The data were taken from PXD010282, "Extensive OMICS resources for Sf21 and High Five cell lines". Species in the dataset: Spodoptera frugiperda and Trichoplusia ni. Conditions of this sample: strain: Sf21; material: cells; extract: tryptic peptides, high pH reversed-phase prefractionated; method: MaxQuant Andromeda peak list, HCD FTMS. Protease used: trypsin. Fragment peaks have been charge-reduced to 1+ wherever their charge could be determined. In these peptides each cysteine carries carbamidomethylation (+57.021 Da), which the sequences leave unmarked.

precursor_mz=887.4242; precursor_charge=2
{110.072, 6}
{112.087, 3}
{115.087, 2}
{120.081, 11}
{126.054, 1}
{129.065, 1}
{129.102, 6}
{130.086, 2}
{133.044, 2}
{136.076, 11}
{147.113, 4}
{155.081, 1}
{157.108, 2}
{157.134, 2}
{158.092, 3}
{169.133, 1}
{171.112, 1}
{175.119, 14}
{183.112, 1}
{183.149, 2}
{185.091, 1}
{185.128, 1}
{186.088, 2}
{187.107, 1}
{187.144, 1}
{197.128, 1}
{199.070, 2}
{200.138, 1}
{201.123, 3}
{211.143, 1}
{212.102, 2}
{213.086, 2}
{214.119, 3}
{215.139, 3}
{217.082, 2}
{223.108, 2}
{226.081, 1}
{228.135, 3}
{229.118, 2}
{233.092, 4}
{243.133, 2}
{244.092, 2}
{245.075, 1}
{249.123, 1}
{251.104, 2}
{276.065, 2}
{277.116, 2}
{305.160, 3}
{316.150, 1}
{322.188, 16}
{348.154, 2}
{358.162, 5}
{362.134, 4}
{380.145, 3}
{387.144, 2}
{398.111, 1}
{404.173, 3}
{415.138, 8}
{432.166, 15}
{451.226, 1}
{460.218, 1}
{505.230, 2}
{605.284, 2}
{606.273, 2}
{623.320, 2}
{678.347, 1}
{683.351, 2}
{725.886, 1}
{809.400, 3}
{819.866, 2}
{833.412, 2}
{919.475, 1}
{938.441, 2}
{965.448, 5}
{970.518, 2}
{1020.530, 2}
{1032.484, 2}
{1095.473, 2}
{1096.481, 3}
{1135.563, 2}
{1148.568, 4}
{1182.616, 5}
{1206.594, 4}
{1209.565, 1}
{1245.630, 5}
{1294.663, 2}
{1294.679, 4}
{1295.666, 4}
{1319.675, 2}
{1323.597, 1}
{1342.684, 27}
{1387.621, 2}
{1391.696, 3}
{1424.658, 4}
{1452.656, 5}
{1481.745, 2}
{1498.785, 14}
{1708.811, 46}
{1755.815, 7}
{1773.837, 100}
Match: CDRPPPLEMLNEFR, probability 99%
Elemental formula: C76H120N22O23S2
Theoretical neutral mass: 1772.8338 Da
Precursor error: +0.0 ppm
Share of listed intensity explained: 55%
Precursor neutral mass: 1772.834 Da
Order taken from the database: C1-D2, P6-L7
Fragment assignments: 112.087: imm. R-17, 120.081: imm. F, 133.044: a_1, 157.108: y_1-18, 158.092: y_1-17, 175.119: y_1, 276.065: b_2, 305.160: y_2-17, 322.188: y_2, 404.173: a_3, 415.138: b_3-17, 432.166: b_3, 451.226: y_3, 605.284: b_10^2, 623.320: y_10^2, 678.347: y_5, 809.400: y_6, 938.441: y_7, 965.448: b_8, 1096.481: b_9, 1148.568: y_9, 1209.565: b_10, 1245.630: y_10, 1323.597: b_11, 1342.684: y_11, 1424.658: a_12, 1452.656: b_12, 1481.745: y_12-17, 1498.785: y_12, 1773.837: parent